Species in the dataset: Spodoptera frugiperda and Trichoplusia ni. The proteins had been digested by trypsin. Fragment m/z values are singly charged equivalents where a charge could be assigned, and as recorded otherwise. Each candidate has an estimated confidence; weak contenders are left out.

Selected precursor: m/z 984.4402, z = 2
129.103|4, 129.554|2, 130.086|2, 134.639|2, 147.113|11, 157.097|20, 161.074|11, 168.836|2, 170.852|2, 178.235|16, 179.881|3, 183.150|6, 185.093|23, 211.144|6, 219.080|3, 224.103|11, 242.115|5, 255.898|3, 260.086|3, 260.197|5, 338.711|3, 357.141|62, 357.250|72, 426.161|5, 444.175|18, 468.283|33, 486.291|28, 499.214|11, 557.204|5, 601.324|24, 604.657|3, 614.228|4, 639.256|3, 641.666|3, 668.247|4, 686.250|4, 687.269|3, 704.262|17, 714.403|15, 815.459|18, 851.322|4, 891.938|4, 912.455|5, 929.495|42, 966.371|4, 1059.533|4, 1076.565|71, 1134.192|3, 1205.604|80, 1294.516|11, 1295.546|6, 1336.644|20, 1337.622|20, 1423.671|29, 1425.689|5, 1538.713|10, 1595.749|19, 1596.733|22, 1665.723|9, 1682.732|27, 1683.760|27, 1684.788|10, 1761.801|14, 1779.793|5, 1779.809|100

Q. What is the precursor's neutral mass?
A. The m/z less the proton mass (1.00728), all multiplied by 2, is 1966.866 Da.

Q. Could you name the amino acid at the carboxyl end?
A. Lysine, symbol K.

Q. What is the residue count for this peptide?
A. 18 residues long.

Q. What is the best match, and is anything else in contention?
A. GMPSGDSMEFNTLDEPIK
Probability correct: 0.99

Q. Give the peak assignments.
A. 147.113 (y1 +K), 260.197 (y2 +I), 357.250 (y3 +P), 486.291 (y4 +E), 601.324 (y5 +D), 714.403 (y6 +L), 815.459 (y7 +T), 929.495 (y8 +N), 1076.565 (y9 +F), 1205.604 (y10 +E), 1336.644 (y11 +M), 1423.671 (y12 +S), 1538.713 (y13 +D), 1779.809 (y16 +PSG), 129.103 (y1-H2O), 130.086 (y1-NH3), 468.283 (y4-H2O), 1059.533 (y9-NH3), 1665.723 (y15-NH3), 1761.801 (y16-H2O), 614.228 (b7-H2O), 161.074 (a2), 157.097 (int(PS-CO)), 183.150 (int(PI-CO)), 185.093 (int(PS)), 211.144 (int(PI)), 219.080 (int(SM)), 224.103 (int(PSG-H2O)), 242.115 (int(PSG)), 260.086 (int(SGD)), 357.141 (int(PSGD)), 444.175 (int(PSGDS))

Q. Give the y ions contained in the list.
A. y1, y2, y3, y4, y5, y6, y7, y8, y9, y10, y11, y12, y13 and y16.